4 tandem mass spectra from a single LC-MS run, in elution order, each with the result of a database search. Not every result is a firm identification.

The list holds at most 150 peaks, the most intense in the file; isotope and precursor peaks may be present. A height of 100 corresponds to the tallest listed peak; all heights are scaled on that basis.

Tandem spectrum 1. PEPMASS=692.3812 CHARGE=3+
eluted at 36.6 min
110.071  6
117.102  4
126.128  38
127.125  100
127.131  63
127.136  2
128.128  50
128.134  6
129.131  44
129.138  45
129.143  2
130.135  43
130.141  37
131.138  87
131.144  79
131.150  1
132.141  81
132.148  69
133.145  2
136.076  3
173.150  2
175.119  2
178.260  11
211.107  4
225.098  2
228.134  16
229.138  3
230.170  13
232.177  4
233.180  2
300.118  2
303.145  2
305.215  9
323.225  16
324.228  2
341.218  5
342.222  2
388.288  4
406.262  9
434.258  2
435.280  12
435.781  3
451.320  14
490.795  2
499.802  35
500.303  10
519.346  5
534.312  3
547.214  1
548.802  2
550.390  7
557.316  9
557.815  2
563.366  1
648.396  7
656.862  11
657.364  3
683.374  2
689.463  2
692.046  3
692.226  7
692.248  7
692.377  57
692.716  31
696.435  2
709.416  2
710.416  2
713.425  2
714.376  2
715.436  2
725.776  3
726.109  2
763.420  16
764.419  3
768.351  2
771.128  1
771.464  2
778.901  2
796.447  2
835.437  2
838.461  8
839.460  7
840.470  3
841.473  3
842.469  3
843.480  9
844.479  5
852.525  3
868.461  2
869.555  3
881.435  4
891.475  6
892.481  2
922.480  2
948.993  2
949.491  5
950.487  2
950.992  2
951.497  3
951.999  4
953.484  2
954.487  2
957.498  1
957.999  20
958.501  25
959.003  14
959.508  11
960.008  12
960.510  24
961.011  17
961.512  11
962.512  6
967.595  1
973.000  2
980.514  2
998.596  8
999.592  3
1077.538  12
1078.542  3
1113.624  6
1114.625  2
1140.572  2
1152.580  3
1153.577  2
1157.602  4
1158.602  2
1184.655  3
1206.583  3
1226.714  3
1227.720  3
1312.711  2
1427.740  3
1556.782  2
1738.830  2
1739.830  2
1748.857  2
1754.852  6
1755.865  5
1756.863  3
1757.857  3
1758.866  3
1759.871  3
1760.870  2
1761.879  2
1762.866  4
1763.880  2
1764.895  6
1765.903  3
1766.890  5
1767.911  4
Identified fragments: 126.128 [reporter ion], 127.125 [reporter ion], 127.131 [reporter ion], 127.136 [reporter ion], 128.128 [reporter ion], 128.134 [reporter ion], 129.131 [reporter ion], 129.138 [reporter ion], 129.143 [reporter ion], 130.135 [reporter ion], 130.141 [reporter ion], 131.138 [reporter ion], 131.144 [reporter ion], 131.150 [reporter ion], 132.141 [reporter ion], 132.148 [reporter ion], 133.145 [reporter ion], 136.076 [Y immonium], 305.215 [intact tag], 406.262 [b1], 435.280 [y4++], 435.781 [y4++ isotope], 451.320 [y1], 490.795 [y5-H2O++], 499.802 [y5++], 500.303 [y5++ isotope], 519.346 [b2], 548.802 [y6-NH3++], 550.390 [y2], 557.316 [y6++], 557.815 [y6++ isotope], 656.862 [y8++], 657.364 [y8++ isotope], 689.463 [y3-NH3], 692.377 [parent+++], 692.716 [parent+++ isotope], 714.376 [y9++], 763.420 [b4], 764.419 [b4 isotope], 778.901 [y10++], 835.437 [y11++], 852.525 [y4-NH3], 869.555 [y4], 891.475 [b5], 892.481 [b5 isotope], 998.596 [y5], 999.592 [y5 isotope], 1077.538 [b7], 1078.542 [b7 isotope], 1113.624 [y6], 1114.625 [y6 isotope], 1184.655 [y7], 1206.583 [b8], 1312.711 [y8], 1427.740 [y9], 1556.782 [y10]
Putative peptide: (+304.21)-TLEDQAN(+0.98)EYRVK(+304.21) - 0.99
Mods: a TMTpro tag on the N-terminus, deamidation on N7 and a TMTpro tag on K12
Elemental formula: C78[13C]14H149N19[15N]4O30
Calculated monoisotopic mass: 2074.1192 Da
Share of listed intensity explained: 70%
Observed mass: 2074.122 Da
Order not shown by the fragments: Y9-R10

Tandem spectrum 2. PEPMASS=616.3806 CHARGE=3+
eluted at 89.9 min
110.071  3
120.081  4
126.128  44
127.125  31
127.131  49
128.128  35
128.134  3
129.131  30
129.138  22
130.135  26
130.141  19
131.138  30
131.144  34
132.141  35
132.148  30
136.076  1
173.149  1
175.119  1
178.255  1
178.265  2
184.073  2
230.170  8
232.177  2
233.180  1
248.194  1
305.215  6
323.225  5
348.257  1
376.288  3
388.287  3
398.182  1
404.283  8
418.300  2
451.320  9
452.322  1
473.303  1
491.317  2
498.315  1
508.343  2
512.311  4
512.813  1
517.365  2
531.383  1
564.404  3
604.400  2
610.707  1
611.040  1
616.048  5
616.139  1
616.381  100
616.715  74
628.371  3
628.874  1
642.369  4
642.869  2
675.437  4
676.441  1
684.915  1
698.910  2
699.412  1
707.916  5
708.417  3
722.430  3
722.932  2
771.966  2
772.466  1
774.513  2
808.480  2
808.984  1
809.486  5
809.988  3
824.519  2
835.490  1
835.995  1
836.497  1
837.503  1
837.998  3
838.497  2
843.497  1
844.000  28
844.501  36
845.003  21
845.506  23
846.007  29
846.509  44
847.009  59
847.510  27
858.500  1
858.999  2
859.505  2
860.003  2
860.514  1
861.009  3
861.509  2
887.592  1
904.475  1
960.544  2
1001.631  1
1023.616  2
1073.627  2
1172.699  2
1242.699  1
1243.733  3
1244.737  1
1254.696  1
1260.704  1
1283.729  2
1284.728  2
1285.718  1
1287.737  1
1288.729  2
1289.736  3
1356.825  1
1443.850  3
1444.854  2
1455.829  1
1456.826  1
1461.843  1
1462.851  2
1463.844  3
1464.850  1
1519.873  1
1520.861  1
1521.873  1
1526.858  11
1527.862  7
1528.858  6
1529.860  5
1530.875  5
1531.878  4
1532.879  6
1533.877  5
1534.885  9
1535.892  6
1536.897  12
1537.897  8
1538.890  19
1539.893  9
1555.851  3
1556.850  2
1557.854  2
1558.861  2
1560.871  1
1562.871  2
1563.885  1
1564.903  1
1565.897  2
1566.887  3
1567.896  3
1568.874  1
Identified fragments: no ion series assigned
Putative peptide: unassigned
Observed mass: 1846.120 Da

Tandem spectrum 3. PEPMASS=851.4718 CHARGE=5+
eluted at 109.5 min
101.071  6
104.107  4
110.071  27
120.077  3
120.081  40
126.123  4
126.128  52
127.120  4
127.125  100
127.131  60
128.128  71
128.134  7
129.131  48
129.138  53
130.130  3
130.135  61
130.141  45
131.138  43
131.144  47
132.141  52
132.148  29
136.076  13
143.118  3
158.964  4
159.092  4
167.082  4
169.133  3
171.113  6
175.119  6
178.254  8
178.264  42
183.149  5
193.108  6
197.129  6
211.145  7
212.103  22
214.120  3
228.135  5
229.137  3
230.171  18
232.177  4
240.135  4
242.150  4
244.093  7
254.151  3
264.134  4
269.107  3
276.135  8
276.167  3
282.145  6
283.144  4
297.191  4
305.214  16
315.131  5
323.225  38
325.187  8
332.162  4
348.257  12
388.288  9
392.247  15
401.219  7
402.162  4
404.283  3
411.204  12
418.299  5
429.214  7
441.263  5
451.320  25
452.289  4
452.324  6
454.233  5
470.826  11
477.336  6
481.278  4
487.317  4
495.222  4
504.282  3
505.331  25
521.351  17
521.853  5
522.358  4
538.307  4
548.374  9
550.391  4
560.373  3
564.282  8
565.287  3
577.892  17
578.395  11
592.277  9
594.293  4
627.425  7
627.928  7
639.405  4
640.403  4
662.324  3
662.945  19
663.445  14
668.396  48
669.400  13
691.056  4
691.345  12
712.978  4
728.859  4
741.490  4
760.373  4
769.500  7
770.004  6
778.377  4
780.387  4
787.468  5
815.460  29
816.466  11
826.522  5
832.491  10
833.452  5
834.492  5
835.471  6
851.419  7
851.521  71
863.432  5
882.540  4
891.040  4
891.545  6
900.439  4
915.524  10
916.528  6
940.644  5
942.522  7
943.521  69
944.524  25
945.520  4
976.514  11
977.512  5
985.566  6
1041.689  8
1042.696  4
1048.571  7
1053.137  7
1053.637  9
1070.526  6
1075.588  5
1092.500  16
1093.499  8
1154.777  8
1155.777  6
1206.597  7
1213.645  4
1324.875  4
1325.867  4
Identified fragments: 101.071 [Q immonium], 120.081 [F immonium], 126.123 [reporter ion], 126.128 [reporter ion], 127.120 [reporter ion], 127.125 [reporter ion], 127.131 [reporter ion], 128.128 [reporter ion], 128.134 [reporter ion], 129.131 [reporter ion], 129.138 [reporter ion], 130.130 [reporter ion], 130.135 [reporter ion], 130.141 [reporter ion], 131.138 [reporter ion], 131.144 [reporter ion], 132.141 [reporter ion], 132.148 [reporter ion], 136.076 [Y immonium], 143.118 [int VA-CO], 171.113 [int VA], 183.149 [int LP-CO], 211.145 [int LP], 212.103 [int PN], 214.120 [int GGV], 228.135 [int NI], 244.093 [int EN], 264.134 [int PPS-H2O], 276.135 [int FQ], 282.145 [int PPS], 305.214 [intact tag], 325.187 [int LPN], 332.162 [int PSF], 392.247 [b1], 429.214 [int PPSF], 451.320 [y1], 452.324 [y1 isotope], 454.233 [int PNIE], 470.826 [y3++], 477.336 [a2], 487.317 [b2-H2O], 495.222 [int PSFY], 505.331 [b2], 521.351 [y4++], 521.853 [y4++ isotope], 522.358 [y4++ 2nd isotope], 577.892 [y5++], 578.395 [y5++ isotope], 592.277 [int PPSFY], 594.293 [int PSFYV], 627.425 [y6++], 627.928 [y6++ isotope], 662.945 [y7++], 663.445 [y7++ isotope], 668.396 [b3], 669.400 [b3 isotope], 691.345 [int PPSFYV], 769.500 [y10++], 770.004 [y10++ isotope], 787.468 [a4], 815.460 [b4], 816.466 [b4 isotope], 826.522 [y11++], 891.040 [y12++], 891.545 [y12++ isotope], 915.524 [a5], 916.528 [a5 isotope], 940.644 [y3], 943.521 [b5], 944.524 [b5 isotope], 945.520 [b5 2nd isotope], 1041.689 [y4], 1042.696 [y4 isotope], 1053.137 [y15++], 1053.637 [y15++ isotope], 1154.777 [y5], 1155.777 [y5 isotope], 1324.875 [y7], 1325.867 [y7 isotope]
Putative peptide: (+304.21)-SIYFQPPSFYVSAQ(+0.98)DLPNIENGGVAVLTGK(+304.21)K(+304.21) - 0.35; alternatively (+304.21)-SIYFQPPSFYVSAQDLPNIENGGVAVLTGK(+304.21)K(+304.21) via the M+1 peak - 0.25; alternatively (+304.21)-SIYFQPPSFYVSAQDLPN(+0.98)IENGGVAVLTGK(+304.21)K(+304.21) - 0.25; alternatively (+304.21)-SIYFQPPSFYVSAQDLPNIEN(+0.98)GGVAVLTGK(+304.21)K(+304.21) - 0.05
A deamidated peptide is hard to tell from a heavier isotope of the unmodified one.
Observed mass: 4252.323 Da

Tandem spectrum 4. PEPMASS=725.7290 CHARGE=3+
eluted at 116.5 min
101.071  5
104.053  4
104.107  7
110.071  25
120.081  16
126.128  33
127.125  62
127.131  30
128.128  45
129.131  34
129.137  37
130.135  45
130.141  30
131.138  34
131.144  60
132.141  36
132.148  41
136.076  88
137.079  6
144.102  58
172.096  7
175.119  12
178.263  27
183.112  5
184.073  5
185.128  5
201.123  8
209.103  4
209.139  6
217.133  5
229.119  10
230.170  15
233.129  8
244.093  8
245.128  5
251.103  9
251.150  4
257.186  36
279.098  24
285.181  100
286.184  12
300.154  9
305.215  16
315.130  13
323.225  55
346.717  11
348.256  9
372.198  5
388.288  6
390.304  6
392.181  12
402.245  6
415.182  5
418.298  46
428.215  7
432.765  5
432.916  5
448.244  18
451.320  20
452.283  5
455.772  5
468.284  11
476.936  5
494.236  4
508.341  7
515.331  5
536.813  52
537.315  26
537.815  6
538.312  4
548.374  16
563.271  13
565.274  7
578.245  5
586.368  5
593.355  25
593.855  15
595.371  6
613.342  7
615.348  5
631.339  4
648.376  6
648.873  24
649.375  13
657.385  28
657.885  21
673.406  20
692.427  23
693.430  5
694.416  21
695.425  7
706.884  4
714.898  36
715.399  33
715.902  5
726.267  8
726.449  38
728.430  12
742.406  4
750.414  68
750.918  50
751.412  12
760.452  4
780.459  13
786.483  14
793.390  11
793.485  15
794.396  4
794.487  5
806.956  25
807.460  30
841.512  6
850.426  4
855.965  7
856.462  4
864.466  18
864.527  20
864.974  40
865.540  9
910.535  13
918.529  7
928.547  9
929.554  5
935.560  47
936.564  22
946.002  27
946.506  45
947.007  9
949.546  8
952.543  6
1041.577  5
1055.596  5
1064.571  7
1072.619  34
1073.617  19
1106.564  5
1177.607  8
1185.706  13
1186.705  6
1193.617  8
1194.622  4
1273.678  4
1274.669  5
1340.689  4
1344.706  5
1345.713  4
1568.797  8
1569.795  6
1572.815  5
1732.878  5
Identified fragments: 104.053 [M immonium], 120.081 [F immonium], 126.128 [reporter ion], 127.125 [reporter ion], 127.131 [reporter ion], 128.128 [reporter ion], 129.131 [reporter ion], 129.137 [reporter ion], 130.135 [reporter ion], 130.141 [reporter ion], 131.138 [reporter ion], 131.144 [reporter ion], 132.141 [reporter ion], 132.148 [reporter ion], 136.076 [Y immonium], 137.079 [Y immonium isotope], 305.215 [intact tag], 346.717 [y4++], 451.320 [y1], 452.283 [b1], 508.341 [y2], 595.371 [y3], 615.348 [b2], 692.427 [y4], 693.430 [y4 isotope], 728.430 [b3], 841.512 [b4], 910.535 [b5-H2O], 928.547 [b5], 929.554 [b5 isotope], 952.543 [y6]
Putative peptide: (+304.21)-FYLLSM(+15.99)FPYPSGK(+304.21) via the M+1 peak - 0.85
Mods: a TMTpro tag on the N-terminus, oxidation on M6 and a TMTpro tag on K13
Elemental formula: C93[13C]14H158N16[15N]4O25S
Calculated monoisotopic mass: 2173.1779 Da
Share of listed intensity explained: 30%
Observed mass: 2174.165 Da (M+1 peak)
Order not shown by the fragments: M6-F7, P8-Y9

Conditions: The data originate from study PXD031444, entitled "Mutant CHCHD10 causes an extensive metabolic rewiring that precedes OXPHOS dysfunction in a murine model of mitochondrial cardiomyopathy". The sample is from Mus musculus. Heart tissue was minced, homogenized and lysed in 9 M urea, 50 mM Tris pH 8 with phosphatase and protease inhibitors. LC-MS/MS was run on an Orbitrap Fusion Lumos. Experimental condition: material: heart. The digest was prepared with trypsin. MS instrument: Orbitrap Fusion Lumos | fragmentation: HCD.